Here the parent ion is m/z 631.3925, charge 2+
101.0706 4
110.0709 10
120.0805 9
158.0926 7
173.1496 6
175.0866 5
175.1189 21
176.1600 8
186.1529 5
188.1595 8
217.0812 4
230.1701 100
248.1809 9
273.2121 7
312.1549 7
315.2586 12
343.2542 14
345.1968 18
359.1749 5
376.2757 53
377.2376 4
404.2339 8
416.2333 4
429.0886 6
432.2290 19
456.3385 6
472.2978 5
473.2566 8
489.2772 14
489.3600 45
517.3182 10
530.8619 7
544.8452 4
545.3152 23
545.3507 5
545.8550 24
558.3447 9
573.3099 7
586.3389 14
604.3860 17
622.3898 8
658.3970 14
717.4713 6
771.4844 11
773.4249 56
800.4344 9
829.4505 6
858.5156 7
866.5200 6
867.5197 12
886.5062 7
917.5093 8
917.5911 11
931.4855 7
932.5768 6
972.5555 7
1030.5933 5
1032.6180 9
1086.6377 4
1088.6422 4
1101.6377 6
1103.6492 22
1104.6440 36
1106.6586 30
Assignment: (+229.16)-DSILDIK(+229.16), probability 50% or (+229.16)-DSLIDLK(+229.16), probability 50%
These differ only by I and L, which have the same mass.
Ion assignments for the first candidate:
* 376.2757 = y1
* 489.3600 = y2
* 604.3860 = y3
* 717.4713 = y4
* 917.5911 = y6
* 345.1968 = b1
* 432.2290 = b2
* 545.3152 = b3
* 658.3970 = b4
* 773.4249 = b5
* 886.5062 = b6
* 404.2339 = a2
* 517.3182 = a3
* 858.5156 = a6
* 622.3898 = precursor-H2O++
* 230.1701 = whole tag

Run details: Sample species: Rattus norvegicus. Recorded for this sample: strain: INS-1E; material: cell lysate; medium: Krebs-Ringer bicarbonate HEPES buffer; multiplexed conditions: high glucose 16.7 mM and low glucose 2.5 mM at 5, 30 and 60 min. Protease: trypsin. For these measurements the instrument was LTQ Orbitrap Elite.